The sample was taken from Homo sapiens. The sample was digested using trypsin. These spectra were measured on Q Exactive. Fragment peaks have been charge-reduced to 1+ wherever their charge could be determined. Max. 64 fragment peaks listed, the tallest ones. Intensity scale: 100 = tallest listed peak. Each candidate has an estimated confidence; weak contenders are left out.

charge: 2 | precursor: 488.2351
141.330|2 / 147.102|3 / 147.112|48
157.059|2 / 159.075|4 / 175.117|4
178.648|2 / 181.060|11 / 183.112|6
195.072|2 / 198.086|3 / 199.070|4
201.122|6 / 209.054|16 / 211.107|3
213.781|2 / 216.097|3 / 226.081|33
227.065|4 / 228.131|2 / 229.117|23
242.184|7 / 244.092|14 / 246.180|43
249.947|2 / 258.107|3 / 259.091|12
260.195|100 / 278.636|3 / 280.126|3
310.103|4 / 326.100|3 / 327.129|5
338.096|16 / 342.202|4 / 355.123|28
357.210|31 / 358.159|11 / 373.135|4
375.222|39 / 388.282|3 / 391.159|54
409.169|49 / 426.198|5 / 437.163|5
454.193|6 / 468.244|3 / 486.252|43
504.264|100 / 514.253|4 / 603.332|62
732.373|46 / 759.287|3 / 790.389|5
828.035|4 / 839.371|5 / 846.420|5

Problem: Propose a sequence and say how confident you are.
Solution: ENEVEEVK (0.99)

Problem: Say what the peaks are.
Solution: {"147.112": "y1", "246.180": "y2", "375.222": "y3", "504.264": "y4", "603.332": "y5", "732.373": "y6", "846.420": "y7", "244.092": "b2", "373.135": "b3", "357.210": "y3-H2O", "486.252": "y4-H2O", "226.081": "b2-H2O", "227.065": "b2-NH3", "355.123": "b3-H2O", "454.193": "b4-H2O", "216.097": "a2", "201.122": "internal-EV-CO", "211.107": "internal-EV-H2O", "229.117": "internal-EV", "259.091": "internal-EE", "358.159": "internal-EVE"}

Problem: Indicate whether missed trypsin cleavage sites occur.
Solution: Missed sites: 0.

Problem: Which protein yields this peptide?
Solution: SERPINE1 mRNA-binding protein 1 (SERBP1, Q8NC51), residues 274 to 281.

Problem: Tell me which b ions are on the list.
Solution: b2 and b3.

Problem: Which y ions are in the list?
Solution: y1, y2, y3, y4, y5, y6 and y7.